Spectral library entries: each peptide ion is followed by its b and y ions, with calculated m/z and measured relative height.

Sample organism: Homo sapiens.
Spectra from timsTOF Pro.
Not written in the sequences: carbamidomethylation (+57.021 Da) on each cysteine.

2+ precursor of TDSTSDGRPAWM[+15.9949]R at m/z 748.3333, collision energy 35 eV
304.114 [85] b3+
322.154 [94] y2+
492.194 [73] b5+
607.221 [100] b6+
676.324 [35] y5+
820.343 [67] b8+
988.433 [30] b10+

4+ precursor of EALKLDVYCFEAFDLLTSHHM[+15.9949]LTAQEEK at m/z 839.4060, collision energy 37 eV
276.155 [23] y2+
314.171 [18] b3+
405.198 [16] y3+
442.266 [21] b4+
466.758 [20] b8++
533.257 [31] y4+
546.773 [30] b9++
551.763 [24] y9++
555.350 [10] b5+
604.294 [24] y5+
620.293 [22] y10++
620.308 [29] b10++
663.809 [56] y11++
670.377 [36] b6+
684.829 [32] b11++
705.341 [26] y6+
714.333 [68] y12++
769.445 [100] b7+
770.875 [42] y13++
793.882 [41] b13++
818.425 [14] y7+
827.417 [42] y14++
851.395 [16] b14++
884.930 [44] y15++
932.509 [19] b8+
958.465 [35] y16++
964.479 [19] b16++
965.461 [34] y8+
993.983 [45] y17++
1058.504 [37] y18++
1058.519 [16] b18++
1092.539 [15] b9+
1102.520 [6] y9+
1132.039 [23] y19++
1212.054 [28] y20++
1239.579 [17] y10+
1239.608 [21] b10+
1326.611 [6] y11+
1368.650 [30] b11+
1411.680 [12] b24++
1427.658 [19] y12+
1439.688 [18] b12+

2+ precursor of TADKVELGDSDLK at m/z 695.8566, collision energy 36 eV
260.197 [71] y2+
288.119 [51] b3+
375.224 [12] y3+
416.214 [39] b4+
462.256 [61] y4+
515.282 [64] b5+
577.283 [33] y5+
634.304 [100] y6+
644.325 [65] b6+
747.388 [10] y7+
757.409 [55] b7+
814.430 [36] b8+
876.431 [97] y8+
929.457 [50] b9+
975.499 [56] y9+
1016.490 [11] b10+
1103.594 [40] y10+
1131.516 [39] b11+
1218.621 [43] y11+
1244.600 [20] b12+

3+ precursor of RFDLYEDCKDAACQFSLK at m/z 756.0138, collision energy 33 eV
260.197 [66] y2+
347.229 [64] y3+
419.204 [50] b3+
494.297 [60] y4+
532.288 [18] b4+
584.295 [71] y10++
614.277 [76] b9++
622.356 [34] y5+
664.310 [42] y11++
671.790 [38] b10++
695.351 [73] b5+
707.309 [50] b11++
721.824 [48] y12++
742.827 [47] b12++
782.387 [53] y6+
822.843 [39] b13++
824.394 [34] b6+
853.424 [26] y7+
924.419 [48] y15++
924.461 [40] y8+
939.421 [45] b7+
960.406 [59] b15++
1003.922 [100] b16++
1039.488 [73] y9+
1060.464 [43] b17++
1099.451 [33] b8+
1167.583 [32] y10+
1227.546 [42] b9+

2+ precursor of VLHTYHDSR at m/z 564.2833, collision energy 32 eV
213.160 [30] b2+
262.151 [100] y2+
350.219 [62] b3+
377.178 [29] y3+
451.266 [35] b4+
514.237 [41] y4+
614.330 [21] b5+
677.300 [97] y5+
751.389 [14] b6+
778.348 [94] y6+
866.416 [10] b7+
915.407 [26] y7+
1028.491 [23] y8+

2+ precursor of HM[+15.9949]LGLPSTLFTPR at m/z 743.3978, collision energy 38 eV
285.102 [100] b2+
398.186 [66] b3+
568.291 [66] b5+
633.372 [30] y5+
734.420 [65] y6+
918.504 [66] y8+
1088.610 [65] y10+
1201.694 [30] y11+

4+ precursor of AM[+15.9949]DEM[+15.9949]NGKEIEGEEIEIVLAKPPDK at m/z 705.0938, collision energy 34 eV
334.107 [40] b3+
359.193 [42] y3+
384.734 [55] y7++
434.269 [54] y8++
455.176 [23] b8++
456.245 [100] y4+
463.149 [19] b4+
490.811 [26] y9++
519.697 [22] b9++
555.332 [30] y10++
576.239 [19] b10++
584.340 [31] y5+
610.185 [9] b5+
611.874 [35] y11++
640.760 [34] b11++
655.377 [20] y6+
669.271 [25] b12++
724.228 [42] b6+
733.792 [11] b13++
768.461 [40] y7+
769.427 [28] y14++
781.249 [22] b7+
798.314 [72] b14++
833.949 [50] y15++
854.856 [19] b15++
867.530 [41] y8+
909.344 [10] b8+
919.377 [8] b16++
955.012 [23] y17++
975.919 [9] b17++
980.614 [10] y9+
1019.059 [34] y18++
1025.453 [25] b18++
1038.387 [17] b9+
1047.570 [20] y19++
1109.656 [18] y10+
1151.471 [8] b10+
1222.741 [6] y11+
1280.513 [10] b11+
1351.783 [17] y12+
1595.620 [17] b14+

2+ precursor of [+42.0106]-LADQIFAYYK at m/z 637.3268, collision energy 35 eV
227.139 [46] b2+
310.176 [56] y2+
342.166 [52] b3+
470.225 [34] b4+
473.239 [73] y3+
544.277 [100] y4+
583.309 [43] b5+
691.345 [92] y5+
730.377 [28] b6+
801.414 [29] b7+
804.429 [46] y6+
932.488 [21] y7+
1047.515 [50] y8+
1118.552 [28] y9+

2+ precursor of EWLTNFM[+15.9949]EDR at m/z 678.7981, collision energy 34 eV
290.146 [7] y2+
316.129 [50] b2+
419.188 [28] y3+
429.213 [44] b3+
530.261 [32] b4+
566.224 [52] y4+
713.292 [34] y5+
827.335 [80] y6+
928.383 [100] y7+
938.408 [24] b7+
1041.467 [41] y8+
1067.450 [35] b8+
1227.546 [16] y9+

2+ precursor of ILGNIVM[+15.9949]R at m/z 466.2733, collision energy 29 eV
322.154 [9] y2+
421.223 [4] y3+
511.324 [10] b5+
534.307 [31] y4+
648.350 [5] y5+
705.371 [100] y6+
818.455 [25] y7+

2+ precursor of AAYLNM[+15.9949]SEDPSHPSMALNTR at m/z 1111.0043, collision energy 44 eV
390.210 [76] y3+
419.229 [24] b4+
533.272 [12] b5+
574.331 [81] y5+
680.307 [29] b6+
705.371 [41] y6+
889.456 [63] y8+
896.382 [23] b8+
1011.409 [53] b9+
1113.547 [12] y10+
1195.494 [61] b11+
1210.600 [100] y11+

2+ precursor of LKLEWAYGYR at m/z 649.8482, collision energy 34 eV
242.186 [34] b2+
355.270 [40] b3+
395.204 [21] y3+
484.313 [55] b4+
558.267 [40] y4+
629.304 [40] y5+
670.392 [24] b5+
741.429 [39] b6+
815.383 [55] y6+
944.426 [100] y7+
1057.510 [93] y8+
1185.605 [12] y9+

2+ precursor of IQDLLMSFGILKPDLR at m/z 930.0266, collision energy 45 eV
242.150 [64] b2+
357.177 [100] b3+
470.261 [75] b4+
500.283 [49] y4+
583.345 [49] b5+
628.378 [48] y5+
911.567 [73] y8+
1005.507 [48] b9+
1058.636 [35] y9+
1276.708 [51] y11+

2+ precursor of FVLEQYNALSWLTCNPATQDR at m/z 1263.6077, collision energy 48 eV
418.204 [97] y3+
519.252 [90] y4+
687.342 [82] y6+
780.393 [37] b6+
801.385 [100] y7+
894.436 [21] b7+
961.416 [19] y8+
965.473 [65] b8+
1078.557 [74] b9+
1165.589 [69] b10+
1175.547 [18] y10+
1448.659 [76] y12+